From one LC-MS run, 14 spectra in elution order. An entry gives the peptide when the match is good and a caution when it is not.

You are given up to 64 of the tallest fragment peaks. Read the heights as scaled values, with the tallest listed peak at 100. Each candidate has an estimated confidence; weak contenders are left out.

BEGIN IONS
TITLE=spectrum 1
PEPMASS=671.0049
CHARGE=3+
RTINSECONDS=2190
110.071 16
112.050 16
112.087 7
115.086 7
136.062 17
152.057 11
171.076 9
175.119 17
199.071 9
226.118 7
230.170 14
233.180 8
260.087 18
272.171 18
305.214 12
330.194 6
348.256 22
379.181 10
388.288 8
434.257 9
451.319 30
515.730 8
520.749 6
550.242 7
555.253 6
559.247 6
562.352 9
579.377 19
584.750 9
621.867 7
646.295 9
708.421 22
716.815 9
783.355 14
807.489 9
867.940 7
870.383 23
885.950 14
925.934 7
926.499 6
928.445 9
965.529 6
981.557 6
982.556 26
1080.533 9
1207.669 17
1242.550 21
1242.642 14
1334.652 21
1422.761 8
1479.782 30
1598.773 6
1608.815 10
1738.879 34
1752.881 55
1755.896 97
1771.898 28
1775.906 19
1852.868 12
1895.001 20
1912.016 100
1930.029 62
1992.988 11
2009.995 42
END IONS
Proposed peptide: (+304.21)-ERS(+79.97)GSESSVEQK(+304.21) (confidence 98%)
Mods: a TMTpro tag on the N-terminus, phosphorylation on S3 and a TMTpro tag on K12
Calculated monoisotopic mass: 2009.9916 Da
Taxon: Rattus norvegicus
Residues the ladder does not order: R2-S3, G4-E6
Explained peaks:
1479.782: y11-H3PO4
451.319: y1
708.421: y3
1334.652: b10-H3PO4
579.377: y2
305.214: intact tag
379.181: b3 2+
434.257: b1
807.489: y4
716.815: b10 2+
515.730: b6 2+
112.087: imm R-NH3
550.242: b7-H2O 2+
330.194: b3-H3PO4 2+
981.557: y6
559.247: b7 2+

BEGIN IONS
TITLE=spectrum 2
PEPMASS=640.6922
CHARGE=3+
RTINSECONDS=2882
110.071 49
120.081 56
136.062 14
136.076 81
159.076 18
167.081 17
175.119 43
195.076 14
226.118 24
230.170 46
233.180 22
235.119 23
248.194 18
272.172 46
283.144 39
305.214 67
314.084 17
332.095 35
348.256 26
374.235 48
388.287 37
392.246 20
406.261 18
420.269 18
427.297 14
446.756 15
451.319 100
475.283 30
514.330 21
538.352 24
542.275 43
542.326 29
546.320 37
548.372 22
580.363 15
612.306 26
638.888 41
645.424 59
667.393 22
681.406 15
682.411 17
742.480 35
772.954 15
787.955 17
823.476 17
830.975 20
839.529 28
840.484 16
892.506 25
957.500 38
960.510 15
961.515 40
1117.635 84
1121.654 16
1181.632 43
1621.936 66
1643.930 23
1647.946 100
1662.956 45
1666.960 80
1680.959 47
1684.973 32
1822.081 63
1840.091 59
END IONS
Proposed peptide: (+304.21)-TS(+79.97)APPSRPPPPK(+304.21) (confidence 98%)
Mods: a TMTpro tag on the N-terminus, phosphorylation on S2 and a TMTpro tag on K12
Calculated monoisotopic mass: 1919.0527 Da
Residues the ladder does not order: S2-A3, P4-R7
Explained peaks:
451.319: y1
305.214: intact tag
645.424: y3
638.888: y9 2+
546.320: b3-H3PO4
742.480: y4
475.283: b2-H3PO4
839.529: y5
548.372: y2
420.269: y5 2+
406.261: b1

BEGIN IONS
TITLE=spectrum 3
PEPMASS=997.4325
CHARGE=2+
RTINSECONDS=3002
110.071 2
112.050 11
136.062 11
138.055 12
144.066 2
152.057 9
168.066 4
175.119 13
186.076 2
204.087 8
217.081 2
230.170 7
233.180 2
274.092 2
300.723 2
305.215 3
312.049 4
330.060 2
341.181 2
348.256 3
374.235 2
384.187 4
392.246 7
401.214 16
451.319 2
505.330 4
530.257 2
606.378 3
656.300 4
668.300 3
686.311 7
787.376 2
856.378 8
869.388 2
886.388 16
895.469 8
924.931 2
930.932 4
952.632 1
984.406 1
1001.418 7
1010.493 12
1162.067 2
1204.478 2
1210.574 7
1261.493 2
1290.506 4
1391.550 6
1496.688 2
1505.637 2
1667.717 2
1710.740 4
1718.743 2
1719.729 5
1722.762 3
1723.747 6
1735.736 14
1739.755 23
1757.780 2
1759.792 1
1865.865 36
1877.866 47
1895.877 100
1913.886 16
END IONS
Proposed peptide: (+304.21)-SLTSSDDAESS(+79.97)EPER (confidence 55%); (+304.21)-SLTSSDDAES(+79.97)SEPER (confidence 45%)
The fragments leave the site open.
Explained peaks for the first candidate:
401.214: y3
886.388: y8-H3PO4
175.119: y1
1010.493: b7
895.469: b6
686.311: y6-H3PO4
1210.574: b9
392.246: b1
1001.418: y9-H3PO4
1391.550: y13-H3PO4
384.187: y3-NH3
505.330: b2
1290.506: y12-H3PO4
305.215: intact tag
606.378: b3
530.257: y4

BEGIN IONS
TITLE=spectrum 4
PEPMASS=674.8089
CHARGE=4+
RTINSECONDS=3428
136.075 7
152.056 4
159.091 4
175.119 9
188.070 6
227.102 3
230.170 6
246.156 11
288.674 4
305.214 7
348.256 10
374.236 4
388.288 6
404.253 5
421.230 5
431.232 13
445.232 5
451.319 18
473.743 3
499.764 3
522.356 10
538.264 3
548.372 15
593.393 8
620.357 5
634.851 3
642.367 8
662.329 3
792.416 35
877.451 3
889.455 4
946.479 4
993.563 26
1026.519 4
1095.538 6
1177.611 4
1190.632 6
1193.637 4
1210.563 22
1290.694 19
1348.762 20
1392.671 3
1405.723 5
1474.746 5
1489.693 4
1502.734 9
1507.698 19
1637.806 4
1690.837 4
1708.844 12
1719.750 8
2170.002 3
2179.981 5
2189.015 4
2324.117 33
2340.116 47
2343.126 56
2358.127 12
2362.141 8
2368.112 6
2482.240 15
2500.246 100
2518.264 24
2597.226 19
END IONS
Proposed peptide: (+304.21)-RDTDAYS(+79.97)DLS(+79.97)DGEK(+304.21)EAR (confidence 99%)
Mods: a TMTpro tag on the N-terminus, phosphorylation on S7, phosphorylation on S10 and a TMTpro tag on K14
Calculated monoisotopic mass: 2695.2025 Da
Taxon: Rattus norvegicus
Residues the ladder does not order: R1-D2, T3-D4, A5-Y6, S7-D11, G12-E13, K14-E15
Explained peaks:
792.416: b4
993.563: y6
1210.563: b8-H3PO4
1290.694: y9-H3PO4
246.156: y2
175.119: y1
136.075: imm Y
305.214: intact tag
1095.538: b7-H3PO4
1405.723: y10-H3PO4
404.253: y4 2+
1177.611: y8-H3PO4
288.674: b2 2+
1026.519: b6
662.329: b9-H3PO4 2+

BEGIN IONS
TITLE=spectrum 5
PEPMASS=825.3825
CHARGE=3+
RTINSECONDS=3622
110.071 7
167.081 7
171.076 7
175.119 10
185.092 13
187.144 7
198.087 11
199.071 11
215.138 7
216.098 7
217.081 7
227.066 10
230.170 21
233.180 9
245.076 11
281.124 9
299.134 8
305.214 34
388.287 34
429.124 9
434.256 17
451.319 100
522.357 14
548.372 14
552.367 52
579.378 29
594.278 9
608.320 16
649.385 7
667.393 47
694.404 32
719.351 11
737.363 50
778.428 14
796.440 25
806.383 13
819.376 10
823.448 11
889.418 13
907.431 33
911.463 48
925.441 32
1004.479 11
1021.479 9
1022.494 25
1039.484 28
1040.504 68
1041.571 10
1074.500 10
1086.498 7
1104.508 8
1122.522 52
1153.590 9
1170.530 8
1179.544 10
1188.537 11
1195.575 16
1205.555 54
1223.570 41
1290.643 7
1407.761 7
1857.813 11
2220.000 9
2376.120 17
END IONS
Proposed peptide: (+304.21)-ESSESTNT(+79.97)TIEDEDTK(+304.21) (confidence 70%); (+304.21)-ESSESTNTT(+79.97)IEDEDTK(+304.21) (confidence 30%)
The fragments leave the site open.
Taxon: Rattus norvegicus
Explained peaks for the first candidate:
451.319: y1
1040.504: y6
552.367: y2
1122.522: b8-H3PO4
737.363: b4
911.463: y5
667.393: y3
1223.570: b9-H3PO4
305.214: intact tag
907.431: b6-H2O
925.441: b6
1039.484: b7
1022.494: y6-H2O
796.440: y4
434.256: b1
608.320: b3
778.428: y4-H2O
806.383: b5-H2O
245.076: internal ED
199.071: internal SE-H2O
198.087: internal TN-H2O
719.351: b4-H2O
819.376: precursor-H2O 3+
227.066: internal ED-H2O
1153.590: y7
1021.479: b7-H2O
215.138: internal TI
187.144: internal TI-CO
217.081: internal SE
649.385: y3-H2O
216.098: internal TN

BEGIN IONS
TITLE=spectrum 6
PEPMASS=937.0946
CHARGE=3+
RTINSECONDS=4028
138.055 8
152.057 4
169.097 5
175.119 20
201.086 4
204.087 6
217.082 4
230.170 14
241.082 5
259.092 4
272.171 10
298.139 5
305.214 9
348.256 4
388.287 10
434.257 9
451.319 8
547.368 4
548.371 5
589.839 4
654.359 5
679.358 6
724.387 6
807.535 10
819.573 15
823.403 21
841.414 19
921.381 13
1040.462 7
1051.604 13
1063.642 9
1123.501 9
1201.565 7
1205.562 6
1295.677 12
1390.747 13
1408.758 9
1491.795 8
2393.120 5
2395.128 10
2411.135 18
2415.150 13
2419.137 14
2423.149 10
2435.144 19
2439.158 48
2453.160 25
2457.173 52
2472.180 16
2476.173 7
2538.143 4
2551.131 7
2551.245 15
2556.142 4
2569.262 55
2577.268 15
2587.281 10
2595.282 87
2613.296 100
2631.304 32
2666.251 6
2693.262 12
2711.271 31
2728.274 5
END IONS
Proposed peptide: (+304.21)-ES(+79.97)SESTNTT(+79.97)IEDEDTK(+304.21)VR (confidence 15%); (+304.21)-ES(+79.97)SES(+79.97)TNTTIEDEDTK(+304.21)VR (confidence 15%); (+304.21)-ESS(+79.97)ESTNTT(+79.97)IEDEDTK(+304.21)VR (confidence 10%); (+304.21)-ES(+79.97)S(+79.97)ESTNTTIEDEDTK(+304.21)VR (confidence 10%); something unlisted (confidence 50%)
The fragments leave the site open.
Explained peaks for the first candidate:
175.119: y1
1051.604: y6
1390.747: y9-H2O
1295.677: y8
807.535: y4
305.214: intact tag
434.257: b1
1408.758: y9
1491.795: y10-H3PO4

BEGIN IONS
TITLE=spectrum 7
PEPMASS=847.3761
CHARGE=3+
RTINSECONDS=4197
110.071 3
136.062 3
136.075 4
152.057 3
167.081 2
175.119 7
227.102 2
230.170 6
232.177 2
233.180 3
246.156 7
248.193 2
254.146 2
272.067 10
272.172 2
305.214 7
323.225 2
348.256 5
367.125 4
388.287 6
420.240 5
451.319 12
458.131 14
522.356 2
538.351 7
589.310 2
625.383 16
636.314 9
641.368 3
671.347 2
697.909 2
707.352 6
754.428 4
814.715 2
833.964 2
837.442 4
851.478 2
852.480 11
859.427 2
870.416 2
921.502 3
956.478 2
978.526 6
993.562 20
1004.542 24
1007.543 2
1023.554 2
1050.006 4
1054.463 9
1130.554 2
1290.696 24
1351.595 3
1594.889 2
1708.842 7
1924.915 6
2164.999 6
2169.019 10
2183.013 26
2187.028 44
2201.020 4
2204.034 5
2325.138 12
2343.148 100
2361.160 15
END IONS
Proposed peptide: (+304.21)-DTDAYS(+79.97)DLS(+79.97)DGEK(+304.21)EAR (confidence 99%)
Mods: a TMTpro tag on the N-terminus, phosphorylation on S6, phosphorylation on S9 and a TMTpro tag on K13
Calculated monoisotopic mass: 2539.1014 Da
Taxon: Rattus norvegicus
Residues the ladder does not order: T2-D3, S6-D10, G11-E14
Explained peaks:
1290.696: y9-H3PO4
993.562: y6
636.314: b3
1054.463: b7-H3PO4
175.119: y1
246.156: y2
305.214: intact tag
707.352: b4
420.240: b1
136.075: imm Y
870.416: b5
589.310: y8-H3PO4 2+
814.715: precursor-H3PO4 3+

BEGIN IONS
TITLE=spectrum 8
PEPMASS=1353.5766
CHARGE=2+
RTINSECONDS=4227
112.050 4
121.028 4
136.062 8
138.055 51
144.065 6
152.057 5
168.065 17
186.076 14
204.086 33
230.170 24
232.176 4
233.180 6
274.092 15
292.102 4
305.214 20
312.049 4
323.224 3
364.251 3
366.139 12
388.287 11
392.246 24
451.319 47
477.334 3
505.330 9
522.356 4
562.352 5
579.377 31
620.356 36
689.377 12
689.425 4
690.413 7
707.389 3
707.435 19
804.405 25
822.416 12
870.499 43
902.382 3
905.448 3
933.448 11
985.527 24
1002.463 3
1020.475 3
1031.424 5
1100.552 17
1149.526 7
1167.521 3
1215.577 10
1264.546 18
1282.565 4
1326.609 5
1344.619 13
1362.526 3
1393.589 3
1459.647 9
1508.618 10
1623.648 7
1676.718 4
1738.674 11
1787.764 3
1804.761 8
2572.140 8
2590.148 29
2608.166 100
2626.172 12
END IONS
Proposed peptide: (+304.21)-SLDS(+79.97)DESEDEDDDYQQK(+304.21) (confidence 98%)
Mods: a TMTpro tag on the N-terminus, phosphorylation on S4 and a TMTpro tag on K17
Calculated monoisotopic mass: 2705.1362 Da
Taxon: Rattus norvegicus
Residues the ladder does not order: S4-D5, S7-E8
Explained peaks:
451.319: y1
870.499: y4
620.356: b3
579.377: y2
804.405: b5-H3PO4
392.246: b1
985.527: y5
305.214: intact tag
707.435: y3
1264.546: b9-H3PO4
1100.552: y6
1344.619: y8
689.377: b4-H3PO4
933.448: b6-H3PO4
1738.674: b13-H3PO4
1508.618: b11-H3PO4
1215.577: y7
505.330: b2
1459.647: y9
1804.761: y12
1623.648: b12-H3PO4
1149.526: b8-H3PO4
690.413: y3-NH3
1031.424: b6
562.352: y2-NH3
1326.609: y8-H2O
689.425: y3-H2O
1020.475: b7-H3PO4
1393.589: b10-H3PO4
1362.526: b9
902.382: b5
477.334: a2
364.251: a1

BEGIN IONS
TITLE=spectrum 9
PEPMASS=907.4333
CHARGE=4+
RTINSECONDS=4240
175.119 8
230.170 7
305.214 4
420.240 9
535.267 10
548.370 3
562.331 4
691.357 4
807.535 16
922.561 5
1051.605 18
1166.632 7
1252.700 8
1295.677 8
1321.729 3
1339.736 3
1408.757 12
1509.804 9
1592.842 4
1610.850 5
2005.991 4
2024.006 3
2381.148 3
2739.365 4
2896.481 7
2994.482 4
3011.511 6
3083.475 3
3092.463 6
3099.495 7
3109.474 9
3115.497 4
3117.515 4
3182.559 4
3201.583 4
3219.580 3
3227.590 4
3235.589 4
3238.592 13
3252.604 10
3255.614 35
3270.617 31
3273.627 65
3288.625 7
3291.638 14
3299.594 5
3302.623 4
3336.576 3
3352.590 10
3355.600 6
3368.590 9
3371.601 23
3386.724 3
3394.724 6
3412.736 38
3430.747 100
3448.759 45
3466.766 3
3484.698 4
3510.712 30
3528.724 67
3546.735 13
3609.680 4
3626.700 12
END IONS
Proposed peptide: (+304.21)-NDGVK(+304.21)ESS(+79.97)ES(+79.97)TNTTIEDEDTK(+304.21)VR (confidence 40%); (+304.21)-NDGVK(+304.21)ES(+79.97)SES(+79.97)TNTTIEDEDTK(+304.21)VR (confidence 20%); (+304.21)-NDGVK(+304.21)ESS(+79.97)EST(+79.97)NTTIEDEDTK(+304.21)VR (confidence 10%); (+304.21)-NDGVK(+304.21)ES(+79.97)S(+79.97)ESTNTTIEDEDTK(+304.21)VR (confidence 10%); something unlisted (confidence 20%)
The fragments leave the site open.
Taxon: Rattus norvegicus
Explained peaks for the first candidate:
1051.605: y6
807.535: y4
3626.700: precursor
1408.757: y9
1509.804: y10
175.119: y1
1295.677: y8
1166.632: y7
922.561: y5
1610.850: y11
305.214: intact tag
1592.842: y11-H2O
1321.729: b7-NH3
2024.006: y15-H3PO4

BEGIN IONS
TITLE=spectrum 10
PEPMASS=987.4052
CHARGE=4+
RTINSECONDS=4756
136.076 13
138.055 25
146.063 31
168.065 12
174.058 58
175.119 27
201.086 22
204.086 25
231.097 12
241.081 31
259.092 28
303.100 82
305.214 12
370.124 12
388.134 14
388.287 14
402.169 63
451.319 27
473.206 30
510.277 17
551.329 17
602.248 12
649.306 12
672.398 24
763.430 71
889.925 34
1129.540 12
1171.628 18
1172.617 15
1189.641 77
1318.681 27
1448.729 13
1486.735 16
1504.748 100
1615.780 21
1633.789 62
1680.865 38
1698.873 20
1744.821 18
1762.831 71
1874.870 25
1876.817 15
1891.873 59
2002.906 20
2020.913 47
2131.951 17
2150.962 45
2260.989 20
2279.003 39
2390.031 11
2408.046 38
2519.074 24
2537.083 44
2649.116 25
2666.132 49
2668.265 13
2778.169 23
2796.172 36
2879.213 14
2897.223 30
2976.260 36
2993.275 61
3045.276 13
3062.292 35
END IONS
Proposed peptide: (+42.01)-MEVAEANS(+79.97)PTEEEEEEEEEEGEEPISEPRPHTR (confidence 98%)
Mods: acetylation on the N-terminus and phosphorylation on S8
Calculated monoisotopic mass: 3945.5895 Da
Taxon: Rattus norvegicus
Residues the ladder does not order: A6-S8, P9-E11, G21-E22, P24-E27, P28-R29, P30-T32
Explained peaks:
1504.748: y13
303.100: b2
1189.641: y10
763.430: y6
1762.831: y15
402.169: b3
1633.789: y14
2993.275: y25
1891.873: y16
174.058: b1
2666.132: y22
2020.913: y17
2537.083: y21
2279.003: y19
2408.046: y20
2976.260: y25-NH3
3062.292: y26-H3PO4
241.081: internal EE-H2O
146.063: a1
473.206: b4
259.092: internal EE
175.119: y1
1318.681: y11
2649.116: y22-NH3
2519.074: y21-H2O
201.086: internal AE
1615.780: y14-H2O
2260.989: y19-H2O
2002.906: y17-H2O
1744.821: y15-H2O
1171.628: y10-H2O
510.277: y4
2131.951: y18-H2O
1486.735: y13-H2O
1172.617: y10-NH3
2879.213: y24-NH3
388.134: internal EEE
602.248: b5
370.124: internal EEE-H2O
231.097: internal TE
2390.031: y20-H2O

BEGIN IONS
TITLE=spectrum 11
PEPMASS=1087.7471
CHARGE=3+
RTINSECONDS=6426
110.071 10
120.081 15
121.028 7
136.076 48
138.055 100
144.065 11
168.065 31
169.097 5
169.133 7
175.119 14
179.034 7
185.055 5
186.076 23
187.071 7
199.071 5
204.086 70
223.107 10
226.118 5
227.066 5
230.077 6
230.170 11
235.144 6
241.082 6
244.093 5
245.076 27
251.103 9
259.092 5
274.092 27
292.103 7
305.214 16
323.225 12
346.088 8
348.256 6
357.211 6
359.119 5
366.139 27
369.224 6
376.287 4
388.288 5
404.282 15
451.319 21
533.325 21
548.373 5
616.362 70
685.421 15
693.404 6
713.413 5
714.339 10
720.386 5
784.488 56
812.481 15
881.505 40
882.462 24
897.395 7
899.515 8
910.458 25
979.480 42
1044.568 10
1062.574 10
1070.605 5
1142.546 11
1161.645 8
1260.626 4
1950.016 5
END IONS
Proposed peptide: (+304.21)-VET(+79.97)PVSYVGEDDDDDDDFNENDEED (confidence 90%)
Mods: a TMTpro tag on the N-terminus and phosphorylation on T3
Calculated monoisotopic mass: 3260.2163 Da
Taxon: Rattus norvegicus
Residues the ladder does not order: P4-V5, S6-D25
Explained peaks:
616.362: b3-H3PO4
136.076: imm Y
979.480: b6-H2O
245.076: y2-H2O
910.458: b5
882.462: a5
533.325: b2
305.214: intact tag
120.081: imm F
812.481: b5-H3PO4
404.282: b1
1142.546: b7-H2O
714.339: b3
1062.574: b7-H3PO4
899.515: b6-H3PO4
1161.645: b8-H3PO4
346.088: internal DDD
713.413: b4-H3PO4
359.119: internal END
376.287: a1

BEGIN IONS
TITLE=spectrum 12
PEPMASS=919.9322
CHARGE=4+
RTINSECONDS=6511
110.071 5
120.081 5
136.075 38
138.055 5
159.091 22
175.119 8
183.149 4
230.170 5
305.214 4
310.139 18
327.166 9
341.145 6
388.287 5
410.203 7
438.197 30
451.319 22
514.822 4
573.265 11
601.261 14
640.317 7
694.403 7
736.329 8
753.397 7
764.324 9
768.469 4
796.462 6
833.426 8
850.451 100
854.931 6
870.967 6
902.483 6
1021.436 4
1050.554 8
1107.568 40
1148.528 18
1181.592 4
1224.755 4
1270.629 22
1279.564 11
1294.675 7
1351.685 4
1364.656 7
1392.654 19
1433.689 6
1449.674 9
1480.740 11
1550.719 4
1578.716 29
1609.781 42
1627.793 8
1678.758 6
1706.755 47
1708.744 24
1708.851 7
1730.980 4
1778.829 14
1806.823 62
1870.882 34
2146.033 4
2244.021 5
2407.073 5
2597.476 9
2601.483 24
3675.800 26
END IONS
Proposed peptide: (+304.21)-LRS(+79.97)YEDMIGEEVPPDQYYWAPLAQHER (confidence 99%)
Mods: a TMTpro tag on the N-terminus and phosphorylation on S3
Calculated monoisotopic mass: 3675.7030 Da
Taxon: Rattus norvegicus
Residues the ladder does not order: L1-D6, E11-V12, P13-Q16, W19-A20, A23-E26
Explained peaks:
850.451: y7
1806.823: b12
1609.781: b11-H3PO4
1107.568: y9
136.075: imm Y
1870.882: y15
438.197: internal PPDQ
1578.716: b10
159.091: imm W
1270.629: y10
1392.654: b8
1148.528: b6
310.139: internal PPD
1778.829: a12
601.261: internal PPDQY
1480.740: b10-H3PO4
1279.564: b7
764.324: internal PPDQYY
1449.674: b9
1050.554: b6-H3PO4
833.426: y7-NH3
175.119: y1
753.397: y6
1364.656: a8
640.317: y5
1708.851: b12-H3PO4
1294.675: b8-H3PO4
854.931: b12-H3PO4 2+
341.145: internal PDQ
1678.758: b25-NH3 2+
1433.689: y11
2244.021: b16
2407.073: b17
110.071: imm H
1550.719: a10
305.214: intact tag
1181.592: b7-H3PO4
2146.033: b16-H3PO4
1351.685: b9-H3PO4

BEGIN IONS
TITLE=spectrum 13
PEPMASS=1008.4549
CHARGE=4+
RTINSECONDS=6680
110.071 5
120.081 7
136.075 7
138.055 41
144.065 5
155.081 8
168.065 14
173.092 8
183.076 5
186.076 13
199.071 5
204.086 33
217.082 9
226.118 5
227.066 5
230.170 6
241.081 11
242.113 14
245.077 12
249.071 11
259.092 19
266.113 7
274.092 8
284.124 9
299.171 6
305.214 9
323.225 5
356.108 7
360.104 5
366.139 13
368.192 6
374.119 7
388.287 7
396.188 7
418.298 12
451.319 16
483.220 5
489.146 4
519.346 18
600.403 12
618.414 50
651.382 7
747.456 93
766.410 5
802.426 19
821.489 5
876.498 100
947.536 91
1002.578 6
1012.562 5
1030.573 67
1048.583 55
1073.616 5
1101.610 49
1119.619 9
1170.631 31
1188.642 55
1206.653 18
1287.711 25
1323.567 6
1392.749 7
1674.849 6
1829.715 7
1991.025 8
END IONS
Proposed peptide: (+304.21)-LTVEEATASVSEGGGLQGIS(+79.97)MK(+304.21)DSDEEDEEDD (confidence 45%); (+304.21)-LTVEEATASVSEGGGLQGISMK(+304.21)DS(+79.97)DEEDEEDD (confidence 40%); something unlisted (confidence 15%)
The fragments leave the site open.
Taxon: Rattus norvegicus
Explained peaks for the first candidate:
876.498: b5
747.456: b4
947.536: b6
1030.573: b7-H2O
1188.642: b9-H2O
1048.583: b7
618.414: b3
1101.610: b8-H2O
1287.711: b10-H2O
259.092: internal EE
1206.653: b9
519.346: b2
600.403: b3-H2O
418.298: b1
245.077: internal DE
241.081: internal EE-H2O
249.071: y2
217.082: internal SE
305.214: intact tag
1119.619: b8
155.081: internal AT-H2O
173.092: internal AT
1991.025: b18
356.108: internal DEE-H2O
1392.749: b11
374.119: internal DEE
1829.715: y13-H3PO4
299.171: internal GLQ
1674.849: b15-H2O
766.410: internal MK(+304.21)DS
227.066: internal DE-H2O
360.104: y3-H2O
199.071: internal SE-H2O
489.146: y4-H2O

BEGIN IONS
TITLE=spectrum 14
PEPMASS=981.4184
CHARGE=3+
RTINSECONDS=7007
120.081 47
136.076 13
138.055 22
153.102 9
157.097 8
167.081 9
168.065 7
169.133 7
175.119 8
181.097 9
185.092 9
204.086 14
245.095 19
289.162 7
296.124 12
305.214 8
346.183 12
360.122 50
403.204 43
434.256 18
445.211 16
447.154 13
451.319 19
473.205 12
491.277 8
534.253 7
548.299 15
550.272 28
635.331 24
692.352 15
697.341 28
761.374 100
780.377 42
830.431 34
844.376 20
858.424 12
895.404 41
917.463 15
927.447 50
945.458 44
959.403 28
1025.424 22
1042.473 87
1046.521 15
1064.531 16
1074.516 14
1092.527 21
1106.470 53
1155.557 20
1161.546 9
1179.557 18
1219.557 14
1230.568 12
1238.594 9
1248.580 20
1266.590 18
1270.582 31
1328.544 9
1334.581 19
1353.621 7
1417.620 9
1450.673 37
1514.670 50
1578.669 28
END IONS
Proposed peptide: (+304.21)-EGGSGS(+79.97)PSFSSPM(+15.99)DIFDM(+15.99)FFGGGGR (confidence 95%)
Mods: a TMTpro tag on the N-terminus, phosphorylation on S6, oxidation on M13 and oxidation on M18
Calculated monoisotopic mass: 2941.2261 Da
Taxon: Rattus norvegicus
Residues the ladder does not order: S6-S11, P12-M13
Explained peaks:
761.374: b6-H3PO4
1042.473: y10-CH4SO
1106.470: y10
1514.670: y14-CH4SO
360.122: internal PM(+15.99)D
120.081: imm F
945.458: b8-H3PO4
403.204: y5
780.377: y8-CH4SO
895.404: y9-CH4SO
1270.582: y12-CH4SO
697.341: y7
1578.669: y14
959.403: y9
550.272: y6
635.331: b4
1025.424: b8-H2O
1092.527: b9-H3PO4
844.376: y8
1155.557: y11-CH4SO
245.095: internal PM(+15.99)
1334.581: y12
1266.590: b11-H3PO4
434.256: b1
1179.557: b10-H3PO4
548.299: b3
692.352: b5
1219.557: y11
447.154: internal SPM(+15.99)D
473.205: internal PM(+15.99)DI
858.424: b7-H3PO4
346.183: y4
167.081: internal PS-H2O
1417.620: y13-CH4SO
185.092: internal PS
175.119: y1
305.214: intact tag
157.097: internal PS-CO
491.277: b2
289.162: y3

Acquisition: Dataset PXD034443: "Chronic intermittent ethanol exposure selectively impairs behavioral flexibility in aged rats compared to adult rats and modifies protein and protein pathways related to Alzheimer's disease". Source species: Rattus norvegicus. Sample details: material: hippocampus; time: aged (70 weeks old at start); extract: phosphopeptide enrichment; tmt mix: ethanol gavage and water gavage rats; fraction: 11. Peptides were generated by digestion with trypsin. The data come from Q Exactive HF.